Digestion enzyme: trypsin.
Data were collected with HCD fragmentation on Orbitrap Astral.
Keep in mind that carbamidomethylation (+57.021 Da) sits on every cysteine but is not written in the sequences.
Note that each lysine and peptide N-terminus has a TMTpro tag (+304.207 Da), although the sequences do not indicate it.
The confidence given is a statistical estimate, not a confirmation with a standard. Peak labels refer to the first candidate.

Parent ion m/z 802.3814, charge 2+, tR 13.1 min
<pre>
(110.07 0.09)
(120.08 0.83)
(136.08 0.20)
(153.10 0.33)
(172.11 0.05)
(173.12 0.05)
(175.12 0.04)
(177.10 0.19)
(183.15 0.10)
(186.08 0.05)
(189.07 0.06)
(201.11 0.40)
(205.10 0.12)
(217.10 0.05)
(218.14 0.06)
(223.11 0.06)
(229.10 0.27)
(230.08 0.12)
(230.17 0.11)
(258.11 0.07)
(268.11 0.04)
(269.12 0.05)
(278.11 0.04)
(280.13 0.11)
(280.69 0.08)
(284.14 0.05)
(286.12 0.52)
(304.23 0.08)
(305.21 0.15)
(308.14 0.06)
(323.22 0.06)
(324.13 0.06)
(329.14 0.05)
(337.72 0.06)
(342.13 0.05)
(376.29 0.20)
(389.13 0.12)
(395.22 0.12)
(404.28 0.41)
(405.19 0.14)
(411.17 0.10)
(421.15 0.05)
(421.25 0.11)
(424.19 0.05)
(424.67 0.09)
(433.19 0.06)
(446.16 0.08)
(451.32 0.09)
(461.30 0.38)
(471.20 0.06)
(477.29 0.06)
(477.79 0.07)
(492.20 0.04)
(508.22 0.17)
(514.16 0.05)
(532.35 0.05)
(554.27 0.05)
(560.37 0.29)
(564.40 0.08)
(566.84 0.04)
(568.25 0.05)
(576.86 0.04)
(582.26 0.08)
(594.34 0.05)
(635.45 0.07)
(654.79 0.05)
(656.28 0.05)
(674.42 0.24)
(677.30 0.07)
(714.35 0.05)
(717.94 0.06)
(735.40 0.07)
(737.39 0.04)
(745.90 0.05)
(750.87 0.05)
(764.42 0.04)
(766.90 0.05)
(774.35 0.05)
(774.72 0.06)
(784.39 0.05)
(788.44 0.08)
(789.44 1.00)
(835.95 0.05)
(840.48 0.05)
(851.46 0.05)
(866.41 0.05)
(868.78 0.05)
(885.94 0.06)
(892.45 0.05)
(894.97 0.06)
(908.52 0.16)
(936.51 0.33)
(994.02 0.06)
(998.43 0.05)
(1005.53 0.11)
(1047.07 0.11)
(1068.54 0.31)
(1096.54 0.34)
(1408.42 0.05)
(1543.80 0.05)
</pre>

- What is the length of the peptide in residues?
  Number of residues: 12.

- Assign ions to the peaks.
  223.11 -> y2 +FG, 280.13 -> y3 +G, 411.17 -> y4 +M, 508.22 -> y5 +P, 404.28 -> b1 +V, 461.30 -> b2 +G, 560.37 -> b3 +V, 674.42 -> b4 +N, 789.44 -> b5 +D, 936.51 -> b6 +F, 1096.54 -> b7 +C, 205.10 -> y2-H2O, 376.29 -> a1, 908.52 -> a6, 1068.54 -> a7, 286.12 -> internal-PMG, 329.14 -> internal-VND, 389.13 -> internal-CPM, 433.19 -> internal-PMGF, 446.16 -> internal-CPMG, 120.08 -> immonium F, 305.21 -> cleaved tag

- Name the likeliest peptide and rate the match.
  VGVNDFCPMGFG
Probability: 0.99